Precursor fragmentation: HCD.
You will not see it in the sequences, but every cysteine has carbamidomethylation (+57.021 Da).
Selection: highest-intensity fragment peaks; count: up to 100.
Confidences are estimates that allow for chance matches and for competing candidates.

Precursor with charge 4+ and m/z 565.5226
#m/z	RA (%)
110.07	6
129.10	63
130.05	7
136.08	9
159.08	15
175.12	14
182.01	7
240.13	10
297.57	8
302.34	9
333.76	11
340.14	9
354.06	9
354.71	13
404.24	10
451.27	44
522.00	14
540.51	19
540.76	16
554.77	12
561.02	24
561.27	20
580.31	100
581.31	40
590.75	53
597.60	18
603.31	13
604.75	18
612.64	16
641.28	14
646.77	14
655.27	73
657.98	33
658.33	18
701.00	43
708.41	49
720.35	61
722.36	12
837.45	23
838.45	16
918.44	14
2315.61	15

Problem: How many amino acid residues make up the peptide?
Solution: Its length is 18 residues.

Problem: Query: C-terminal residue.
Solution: The residue is arginine (R).

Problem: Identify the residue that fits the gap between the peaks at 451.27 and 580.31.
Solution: It works out to 129.04, which fits glutamate (E) (residue mass 129.04).

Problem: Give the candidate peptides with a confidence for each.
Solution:
  TGEHRPEDEEELEKELYR: 99%

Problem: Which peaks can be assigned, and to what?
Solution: 580.31 y(4) | 655.27 b(11)^2 | 590.75 b(10)^2 | 708.41 y(5) | 451.27 y(3) | 701.00 y(16)^3 | 657.98 y(15)^3 | 561.02 precursor-H2O^4 | 837.45 y(6) | 561.27 precursor-NH3^4 | 159.08 b(2) | 175.12 y(1) | 354.71 y(5)^2 | 136.08 imm Y | 110.07 imm H

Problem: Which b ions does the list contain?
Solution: b2, b10 and b11.

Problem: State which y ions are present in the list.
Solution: y1, y3, y4, y5, y6, y15 and y16.

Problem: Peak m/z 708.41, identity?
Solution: m/z 708.41 is assigned as y(5), that is, the last 5 residues (KELYR), charge 1+.

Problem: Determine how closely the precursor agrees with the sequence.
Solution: The calculated m/z equals 565.5186; accordingly, the error equals +7.2 ppm.